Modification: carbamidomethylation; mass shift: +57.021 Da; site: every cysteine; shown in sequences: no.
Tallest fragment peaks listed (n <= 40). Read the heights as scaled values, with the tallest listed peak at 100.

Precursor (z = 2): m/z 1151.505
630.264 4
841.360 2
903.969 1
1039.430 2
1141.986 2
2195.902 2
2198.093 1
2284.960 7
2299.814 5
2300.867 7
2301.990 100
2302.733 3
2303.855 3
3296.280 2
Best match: LCGNGQPNPCDINAECVVER
Est. probability: 0.60
Labelled peaks: b6 (630.264) | b8 (841.360) | precursor (2301.990)

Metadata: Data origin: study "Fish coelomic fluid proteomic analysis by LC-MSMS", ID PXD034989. Proteins were proteolysed with trypsin. Acquisition instrument: timsTOF Pro.